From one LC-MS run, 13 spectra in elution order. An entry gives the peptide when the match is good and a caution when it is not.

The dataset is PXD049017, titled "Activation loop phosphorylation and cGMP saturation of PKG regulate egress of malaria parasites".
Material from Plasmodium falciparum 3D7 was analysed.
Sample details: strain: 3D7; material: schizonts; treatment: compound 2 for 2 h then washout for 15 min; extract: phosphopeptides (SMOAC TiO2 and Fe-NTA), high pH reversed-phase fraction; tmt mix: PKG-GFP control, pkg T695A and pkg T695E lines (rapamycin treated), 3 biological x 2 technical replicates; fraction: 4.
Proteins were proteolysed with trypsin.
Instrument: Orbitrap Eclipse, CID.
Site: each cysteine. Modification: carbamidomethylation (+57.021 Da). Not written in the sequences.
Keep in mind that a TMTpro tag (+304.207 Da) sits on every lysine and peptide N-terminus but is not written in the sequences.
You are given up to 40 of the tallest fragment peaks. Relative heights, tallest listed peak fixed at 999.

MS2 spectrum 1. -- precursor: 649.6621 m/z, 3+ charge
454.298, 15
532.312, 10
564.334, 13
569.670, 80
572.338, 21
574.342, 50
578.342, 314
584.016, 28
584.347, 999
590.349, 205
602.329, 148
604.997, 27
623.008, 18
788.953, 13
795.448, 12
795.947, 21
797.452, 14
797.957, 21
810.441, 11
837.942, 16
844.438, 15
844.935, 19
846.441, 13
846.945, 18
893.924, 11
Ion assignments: y8-H3PO4 844.438; b3-H3PO4^2+ 454.298; b10-H3PO4^2+ 837.942
Proposed sequence: KTS(+79.97)SSS(+79.97)RQAAR, speculative, 20%; or KTS(+79.97)SS(+79.97)SRQAAR, speculative, 10%; or KTS(+79.97)S(+79.97)SSRQAAR, speculative, 10%; or KT(+79.97)SSSS(+79.97)RQAAR, speculative, 5%
Too few site-determining ions to place the modification firmly.
Neutral mass: 1945.964 Da

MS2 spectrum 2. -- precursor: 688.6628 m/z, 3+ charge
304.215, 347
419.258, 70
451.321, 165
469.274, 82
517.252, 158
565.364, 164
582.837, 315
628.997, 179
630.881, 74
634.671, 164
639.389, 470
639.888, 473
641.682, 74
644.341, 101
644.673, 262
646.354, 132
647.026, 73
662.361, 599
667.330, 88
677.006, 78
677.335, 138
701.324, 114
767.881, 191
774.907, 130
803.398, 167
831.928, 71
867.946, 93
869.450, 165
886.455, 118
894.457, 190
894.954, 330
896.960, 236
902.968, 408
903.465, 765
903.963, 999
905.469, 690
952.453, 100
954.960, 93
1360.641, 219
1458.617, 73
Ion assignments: y1 451.321; y2 565.364; b5 886.455; b6^2+ 517.252; b10-H3PO4^2+ 701.324; precursor-CH4SO^3+ 667.330
Proposed sequence: SHEDIM(+15.99)GS(+79.97)NQNK, good, 90%
Bond coverage: 4 of 11
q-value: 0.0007
Neutral mass: 2062.967 Da

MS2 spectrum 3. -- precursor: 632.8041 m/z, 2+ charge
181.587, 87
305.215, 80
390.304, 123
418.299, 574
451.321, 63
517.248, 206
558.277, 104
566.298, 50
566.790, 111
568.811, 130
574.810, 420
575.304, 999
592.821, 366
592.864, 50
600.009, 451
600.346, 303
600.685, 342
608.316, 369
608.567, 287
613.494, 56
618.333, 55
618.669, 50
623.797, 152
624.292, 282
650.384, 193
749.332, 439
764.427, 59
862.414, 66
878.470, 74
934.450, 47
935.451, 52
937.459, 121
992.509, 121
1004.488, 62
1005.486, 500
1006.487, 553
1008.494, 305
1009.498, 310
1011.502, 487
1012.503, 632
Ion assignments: y4 517.248; b1 418.299; b4 862.414; y6-H3PO4 749.332; b3-H3PO4 650.384; b4-H3PO4 764.427; b5-H3PO4 878.470; b6-H3PO4 992.509; a1 390.304; precursor-H2O^2+ 623.797; precursor-NH3^2+ 624.292; cleaved tag 305.215
Proposed sequence: IYS(+79.97)NNNR, firm, 99%
Bond coverage: 3 of 6
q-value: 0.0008
Neutral mass: 1263.594 Da

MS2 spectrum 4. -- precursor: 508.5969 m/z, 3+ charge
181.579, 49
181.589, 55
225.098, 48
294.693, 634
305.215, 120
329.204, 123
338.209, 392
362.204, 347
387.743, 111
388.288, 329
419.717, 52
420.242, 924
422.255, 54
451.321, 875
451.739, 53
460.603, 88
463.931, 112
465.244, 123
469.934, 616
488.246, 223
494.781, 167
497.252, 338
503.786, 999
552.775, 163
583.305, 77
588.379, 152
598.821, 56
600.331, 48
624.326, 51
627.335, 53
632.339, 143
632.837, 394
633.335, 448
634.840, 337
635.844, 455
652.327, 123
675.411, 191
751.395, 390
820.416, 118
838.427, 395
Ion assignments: y1 451.321; y2 588.379; y2^2+ 294.693; y3 675.411; y3^2+ 338.209; y4^2+ 387.743; y6^2+ 552.775; b1 420.242; b2 583.305; y3-H2O^2+ 329.204; y5-H3PO4^2+ 422.255; y6-H3PO4^2+ 503.786; b3-H3PO4 652.327; b4-H3PO4 751.395; b5-H3PO4 838.427; b6-H3PO4^2+ 488.246; int. SH 225.098; cleaved tag 305.215
Proposed sequence: DYS(+79.97)VSHK, firm, 99%
Bond coverage: 6 of 6
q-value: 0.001
Neutral mass: 1522.769 Da

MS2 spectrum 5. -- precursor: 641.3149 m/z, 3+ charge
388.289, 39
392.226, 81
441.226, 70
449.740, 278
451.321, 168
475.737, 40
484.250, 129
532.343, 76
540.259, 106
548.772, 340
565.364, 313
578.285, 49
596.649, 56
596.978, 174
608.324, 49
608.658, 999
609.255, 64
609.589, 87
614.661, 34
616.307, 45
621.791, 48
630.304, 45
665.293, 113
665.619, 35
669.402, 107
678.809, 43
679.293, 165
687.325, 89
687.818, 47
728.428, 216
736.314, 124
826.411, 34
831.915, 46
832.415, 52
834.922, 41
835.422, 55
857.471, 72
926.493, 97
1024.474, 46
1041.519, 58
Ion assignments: y1 451.321; y2 565.364; y3 728.428; y4 857.471; y5 1024.474; b2 532.343; b3 669.402; b4^2+ 392.226; b5^2+ 449.740; b8^2+ 679.293; b9^2+ 736.314; y5-H3PO4 926.493; y6-H3PO4 1041.519; y7-H3PO4^2+ 578.285; b5-NH3^2+ 441.226; b6-H3PO4^2+ 484.250; b7-H3PO4^2+ 548.772; b8-H3PO4^2+ 630.304; b9-H3PO4^2+ 687.325; precursor-H3PO4^3+ 608.658
Proposed sequence: LNHNDS(+79.97)EYNK, firm, 99%
Bond coverage: 8 of 9
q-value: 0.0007
Neutral mass: 1920.923 Da

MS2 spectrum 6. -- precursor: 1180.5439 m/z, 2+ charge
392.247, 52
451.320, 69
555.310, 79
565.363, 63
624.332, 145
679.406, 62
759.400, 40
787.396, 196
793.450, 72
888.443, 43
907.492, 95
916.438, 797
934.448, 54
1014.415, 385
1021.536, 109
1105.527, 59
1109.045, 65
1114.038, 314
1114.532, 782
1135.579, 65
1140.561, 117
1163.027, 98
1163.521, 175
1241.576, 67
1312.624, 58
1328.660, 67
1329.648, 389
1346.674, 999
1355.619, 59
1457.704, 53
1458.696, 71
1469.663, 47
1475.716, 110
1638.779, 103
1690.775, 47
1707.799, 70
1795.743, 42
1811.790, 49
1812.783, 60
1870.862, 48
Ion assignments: y1 451.320; y2 565.363; y3 679.406; y4 793.450; y5 907.492; y6 1021.536; y7 1135.579; y9 1346.674; y10 1475.716; y11 1638.779; b1 392.247; b2 555.310; b5 1014.415; y9-NH3 1329.648; y10-H2O 1457.704; y10-NH3 1458.696; y12-H3PO4 1707.799; y13-H3PO4 1870.862; b3-H3PO4 624.332; b4-H3PO4 787.396; b5-H3PO4 916.438; b8-H3PO4 1241.576; b9-H3PO4 1355.619; b10-H3PO4 1469.663; b13-H3PO4 1811.790; b13-H3PO4 isotope 1812.783
Proposed sequence: SYS(+79.97)YEPNNNNNNNK, firm, 99%
Bond coverage: 12 of 13
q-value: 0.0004
Neutral mass: 2359.073 Da

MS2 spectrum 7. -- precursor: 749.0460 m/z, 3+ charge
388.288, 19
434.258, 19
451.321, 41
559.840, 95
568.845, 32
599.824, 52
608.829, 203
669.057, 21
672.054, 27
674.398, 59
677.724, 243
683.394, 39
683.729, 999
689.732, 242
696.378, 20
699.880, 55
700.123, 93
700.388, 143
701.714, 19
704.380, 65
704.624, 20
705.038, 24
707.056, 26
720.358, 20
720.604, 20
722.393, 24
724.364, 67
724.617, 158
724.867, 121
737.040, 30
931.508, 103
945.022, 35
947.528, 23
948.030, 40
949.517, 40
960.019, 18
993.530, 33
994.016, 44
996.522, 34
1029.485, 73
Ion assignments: y1 451.321; y8^2+ 608.829; b1 434.258; b6 1029.485; y8-H3PO4^2+ 559.840; y8-H2O^2+ 599.824; b6-H3PO4 931.508
Proposed sequence: ES(+79.97)ISLDGTGRS(+79.97)ARK, speculative, 30%; or ESIS(+79.97)LDGTGRS(+79.97)ARK, speculative, 15%; or ES(+79.97)ISLDGT(+79.97)GRSARK, speculative, 10%; or ESIS(+79.97)LDGT(+79.97)GRSARK, speculative, 5%
Too few site-determining ions to place the modification firmly.
Neutral mass: 2244.116 Da

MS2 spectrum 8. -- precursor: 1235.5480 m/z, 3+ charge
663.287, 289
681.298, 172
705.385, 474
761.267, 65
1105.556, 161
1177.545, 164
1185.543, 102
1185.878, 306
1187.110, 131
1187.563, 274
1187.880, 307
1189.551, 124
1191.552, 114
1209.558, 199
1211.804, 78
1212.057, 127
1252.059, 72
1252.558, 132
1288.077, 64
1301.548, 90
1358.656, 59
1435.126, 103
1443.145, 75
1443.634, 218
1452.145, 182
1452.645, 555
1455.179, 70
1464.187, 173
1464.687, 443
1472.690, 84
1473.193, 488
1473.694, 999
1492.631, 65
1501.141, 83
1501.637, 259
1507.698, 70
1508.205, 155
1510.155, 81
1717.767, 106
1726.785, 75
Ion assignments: y6 761.267; b3 705.385; b7 1105.556; b24^2+ 1472.690; y6-H3PO4 663.287; b24-NH3^2+ 1464.187; b25-NH3^2+ 1507.698; b24-NH3^2+ isotope 1464.687; b25-NH3^2+ isotope 1508.205
Proposed sequence: REDNNTAPYNSGVNLSSSSNFRNDSSS(+79.97)NMR, speculative, 20%; or REDNNTAPYNSGVNLSSSSNFRNDSS(+79.97)SNMR, speculative, 15%; or REDNNTAPYNSGVNLSSSSNFRNDS(+79.97)SSNMR, speculative, 10%
Too few site-determining ions to place the modification firmly.
Neutral mass: 3703.622 Da

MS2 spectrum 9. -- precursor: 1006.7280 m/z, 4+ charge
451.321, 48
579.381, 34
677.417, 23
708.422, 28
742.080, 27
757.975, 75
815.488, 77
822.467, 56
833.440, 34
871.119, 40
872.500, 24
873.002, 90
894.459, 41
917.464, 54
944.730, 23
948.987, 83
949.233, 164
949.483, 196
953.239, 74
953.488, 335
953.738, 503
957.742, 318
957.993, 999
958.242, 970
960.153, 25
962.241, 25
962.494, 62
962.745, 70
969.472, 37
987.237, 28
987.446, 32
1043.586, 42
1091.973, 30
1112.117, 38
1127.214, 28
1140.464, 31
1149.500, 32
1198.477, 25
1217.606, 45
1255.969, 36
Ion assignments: y1 451.321; y2 579.381; y3 708.422; y4 822.467; y15^2+ 1140.464; b5^2+ 757.975; b6^2+ 815.488; b7^2+ 873.002; b10^2+ 1043.586; b11^2+ 1112.117; b14^3+ 871.119
Proposed sequence: TKKEDDDNNIHCNNS(+79.97)S(+79.97)QENEQK, good, 90%
Bond coverage: 10 of 21
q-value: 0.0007
Neutral mass: 4022.883 Da

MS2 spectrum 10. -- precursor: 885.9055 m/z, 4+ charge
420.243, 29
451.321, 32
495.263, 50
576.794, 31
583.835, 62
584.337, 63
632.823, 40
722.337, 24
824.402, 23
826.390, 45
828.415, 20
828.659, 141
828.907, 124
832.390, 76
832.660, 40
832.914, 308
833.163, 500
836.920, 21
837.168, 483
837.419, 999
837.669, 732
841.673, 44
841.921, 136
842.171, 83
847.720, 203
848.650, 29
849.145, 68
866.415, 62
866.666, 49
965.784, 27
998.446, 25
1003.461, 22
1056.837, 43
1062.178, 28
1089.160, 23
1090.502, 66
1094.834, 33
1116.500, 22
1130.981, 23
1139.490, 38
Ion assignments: y1 451.321; y7^2+ 632.823; b1 420.243; y7-H3PO4^2+ 583.835; b6-H3PO4^2+ 495.263; b7-H3PO4^2+ 576.794; y7-H3PO4^2+ isotope 584.337
Proposed sequence: DMVRNS(+79.97)YNNNNNNNIDVNRYNS(+79.97)K, tentative, 55%
Neutral mass: 3539.593 Da

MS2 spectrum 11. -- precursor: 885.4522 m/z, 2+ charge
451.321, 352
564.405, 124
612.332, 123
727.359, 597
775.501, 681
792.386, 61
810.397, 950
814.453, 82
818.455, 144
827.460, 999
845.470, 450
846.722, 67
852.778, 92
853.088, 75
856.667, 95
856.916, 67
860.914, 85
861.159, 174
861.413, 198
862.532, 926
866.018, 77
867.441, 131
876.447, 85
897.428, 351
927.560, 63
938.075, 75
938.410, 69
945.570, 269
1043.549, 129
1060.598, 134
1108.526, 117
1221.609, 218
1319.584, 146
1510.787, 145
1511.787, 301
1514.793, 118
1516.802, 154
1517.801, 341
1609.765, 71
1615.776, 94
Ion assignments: y1 451.321; y2 564.405; y4 775.501; y5 862.532; y6 1043.549; b3 612.332; b4 727.359; b9 1319.584; y6-H3PO4 945.570; y7-H3PO4 1060.598; b5-H3PO4 810.397; b6-H3PO4 897.428; b8-H3PO4 1108.526; b9-H3PO4 1221.609; precursor-H2O^2+ 876.447
Proposed sequence: GSYDT(+79.97)SPNLK, fair, 75%; or GSYDTS(+79.97)PNLK, speculative, 25%
Too few site-determining ions to place the modification firmly.
Neutral mass: 1768.890 Da

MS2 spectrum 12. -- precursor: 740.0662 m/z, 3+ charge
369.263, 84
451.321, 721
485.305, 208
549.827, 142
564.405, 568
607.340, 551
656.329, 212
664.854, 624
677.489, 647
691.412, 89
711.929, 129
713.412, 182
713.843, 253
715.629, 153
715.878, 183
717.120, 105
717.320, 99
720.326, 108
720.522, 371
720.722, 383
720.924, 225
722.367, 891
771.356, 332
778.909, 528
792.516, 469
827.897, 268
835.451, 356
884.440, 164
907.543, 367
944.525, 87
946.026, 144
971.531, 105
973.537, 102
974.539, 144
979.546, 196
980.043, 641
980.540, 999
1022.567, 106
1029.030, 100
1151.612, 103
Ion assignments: y1 451.321; y2 564.405; y3 677.489; y4 792.516; y5 907.543; y6 1022.567; y7 1151.612; b1^2+ 369.263; b5^2+ 656.329; b6^2+ 713.843; b7^2+ 771.356; b8^2+ 827.897; b9^2+ 884.440; b3-H3PO4^2+ 485.305; b4-H3PO4^2+ 549.827; b5-H3PO4^2+ 607.340; b6-H3PO4^2+ 664.854; b7-H3PO4^2+ 722.367; b8-H3PO4^2+ 778.909; b9-H3PO4^2+ 835.451
Proposed sequence: KYS(+79.97)EDDDIIK, firm, 99%
Bond coverage: 8 of 9
Neutral mass: 2217.177 Da

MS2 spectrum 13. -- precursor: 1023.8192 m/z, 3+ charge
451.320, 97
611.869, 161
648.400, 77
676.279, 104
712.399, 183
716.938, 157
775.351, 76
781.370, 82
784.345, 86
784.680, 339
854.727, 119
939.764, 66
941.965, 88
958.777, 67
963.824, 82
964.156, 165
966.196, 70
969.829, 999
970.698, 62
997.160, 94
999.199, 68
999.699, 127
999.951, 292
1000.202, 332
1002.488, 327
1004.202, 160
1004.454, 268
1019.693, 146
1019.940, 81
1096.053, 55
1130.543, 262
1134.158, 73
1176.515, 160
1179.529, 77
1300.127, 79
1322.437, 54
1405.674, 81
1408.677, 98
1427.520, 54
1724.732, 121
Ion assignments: y1 451.320; y3 712.399; y15^2+ 1096.053; b16^2+ 1179.529; y3-CH4SO 648.400; b4-H3PO4 781.370; b13-H3PO4^2+ 941.965; b16-H3PO4^2+ 1130.543; precursor-CH4SO^3+ 1002.488
Proposed sequence: S(+79.97)YEDILTCTIERDYVDNM(+15.99)K, tentative, 55%
Neutral mass: 3068.436 Da